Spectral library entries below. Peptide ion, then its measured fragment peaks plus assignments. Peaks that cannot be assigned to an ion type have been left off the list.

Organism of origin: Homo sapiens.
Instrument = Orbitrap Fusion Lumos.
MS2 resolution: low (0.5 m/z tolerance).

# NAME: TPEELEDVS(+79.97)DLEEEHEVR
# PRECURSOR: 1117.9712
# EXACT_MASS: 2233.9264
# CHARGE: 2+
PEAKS
mz 1155.61 abund 149 <y9>
mz 1097.57 abund 123 <b10-98>
mz 1069.38 abund 999 <parent-98^2>
mz 1041.67 abund 245 <y8 iso1>
mz 1040.61 abund 343 <y8>
mz 927.48 abund 243 <y7>
mz 913.35 abund 106 <b8>
mz 814.40 abund 280 <b7>
mz 799.46 abund 118 <y6 iso1>
mz 798.53 abund 310 <y6>
mz 699.44 abund 238 <b6>
mz 670.36 abund 103 <y5 iso1>
mz 669.35 abund 314 <y5>
mz 570.28 abund 295 <b5>
mz 552.38 abund 162 <b5-18>
mz 541.29 abund 173 <y4 iso1>
mz 540.28 abund 472 <y4>
mz 458.24 abund 220 <b4 iso1>
mz 457.22 abund 562 <b4>
mz 439.25 abund 176 <b4-18>
mz 429.24 abund 106 <a4>
mz 403.28 abund 195 <y3>
mz 328.14 abund 336 <b3>
mz 310.16 abund 183 <b3-18>
mz 274.17 abund 696 <y2>
mz 199.15 abund 413 <b2>
mz 175.19 abund 297 <y1>
mz 171.10 abund 204 <a2>
END
Est. probability: 0.99

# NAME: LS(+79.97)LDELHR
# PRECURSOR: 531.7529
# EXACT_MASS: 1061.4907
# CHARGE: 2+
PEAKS
mz 852.43 abund 31 <y7-98 iso1>
mz 851.41 abund 69 <y7-98>
mz 782.43 abund 111 <y6>
mz 670.38 abund 42 <y5 iso1>
mz 669.38 abund 197 <y5>
mz 555.22 abund 33 <y4 iso1>
mz 554.28 abund 117 <y4>
mz 540.31 abund 27 <b5-98>
mz 482.95 abund 999 <parent-98^2>
mz 425.25 abund 112 <y3>
mz 411.23 abund 27 <b4-98>
mz 312.20 abund 92 <y2>
mz 296.15 abund 45 <b3-98>
mz 281.13 abund 34 <b2>
mz 253.13 abund 31 <a2>
mz 183.09 abund 131 <b2-98>
mz 175.14 abund 146 <y1>
END
Est. probability: 0.99

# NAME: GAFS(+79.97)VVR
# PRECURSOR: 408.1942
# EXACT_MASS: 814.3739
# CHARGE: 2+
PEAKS
mz 590.37 abund 257 <y5-98 iso1>
mz 589.37 abund 697 <y5-98>
mz 541.28 abund 35 <y4 iso1>
mz 540.25 abund 119 <y4>
mz 443.25 abund 124 <y4-98 iso1>
mz 442.26 abund 599 <y4-98>
mz 374.19 abund 32 <y3 iso1>
mz 373.21 abund 140 <y3>
mz 345.17 abund 34 <b4-98>
mz 344.30 abund 107 <y5^2>
mz 295.32 abund 243 <y5-98^2>
mz 274.26 abund 165 <y2>
mz 175.11 abund 216 <y1>
mz 129.05 abund 220 <b2>
mz 120.11 abund 999 <imm(F)>
END
Est. probability: 0.99

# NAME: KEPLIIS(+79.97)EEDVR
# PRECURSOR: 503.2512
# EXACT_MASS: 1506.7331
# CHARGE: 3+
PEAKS
mz 582.36 abund 260 <b5 iso1>
mz 581.33 abund 737 <b5>
mz 518.23 abund 249 <y4>
mz 470.51 abund 671 <parent-98^3>
mz 468.27 abund 575 <b4>
mz 464.41 abund 557 <y7^2>
mz 446.97 abund 238 <b8-98^2>
mz 389.18 abund 316 <y3>
mz 274.16 abund 999 <y2>
mz 258.13 abund 345 <b2>
mz 230.11 abund 317 <a2>
mz 175.09 abund 576 <y1>
END
Est. probability: 0.99